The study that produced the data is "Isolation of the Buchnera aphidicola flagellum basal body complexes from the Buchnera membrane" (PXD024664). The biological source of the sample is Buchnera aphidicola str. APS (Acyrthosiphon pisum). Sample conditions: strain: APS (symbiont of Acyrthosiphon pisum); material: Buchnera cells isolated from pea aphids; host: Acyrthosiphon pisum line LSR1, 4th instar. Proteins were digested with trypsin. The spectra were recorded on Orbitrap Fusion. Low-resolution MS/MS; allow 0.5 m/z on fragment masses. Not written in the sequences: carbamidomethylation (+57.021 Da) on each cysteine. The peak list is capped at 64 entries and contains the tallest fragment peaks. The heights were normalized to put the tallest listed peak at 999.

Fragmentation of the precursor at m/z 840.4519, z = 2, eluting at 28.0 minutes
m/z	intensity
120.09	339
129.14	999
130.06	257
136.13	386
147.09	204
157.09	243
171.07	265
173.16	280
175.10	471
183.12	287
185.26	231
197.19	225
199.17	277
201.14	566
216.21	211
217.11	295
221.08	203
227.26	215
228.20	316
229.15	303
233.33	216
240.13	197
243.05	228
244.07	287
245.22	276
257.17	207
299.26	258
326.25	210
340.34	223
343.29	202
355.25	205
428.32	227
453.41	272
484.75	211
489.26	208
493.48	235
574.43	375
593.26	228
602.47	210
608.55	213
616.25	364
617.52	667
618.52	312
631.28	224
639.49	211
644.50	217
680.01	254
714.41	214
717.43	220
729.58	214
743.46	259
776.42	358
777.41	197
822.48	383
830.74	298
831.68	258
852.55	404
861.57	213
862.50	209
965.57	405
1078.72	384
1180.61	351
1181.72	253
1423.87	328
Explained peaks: Y immonium = 136.13; y1 = 175.10; b2 = 257.17; b3-H2O = 326.25; y3-NH3 = 343.29; y5 = 574.43; b5 = 602.47; y13 2+ = 776.42; y7 = 852.55; y8 = 965.57; y9 = 1078.72; y12 = 1423.87
What it could be:
1) KKSEEIIYDLTQGR - 99%
PTMs: none
Bond coverage: 7 of 13
Neutral mass: 1678.889 Da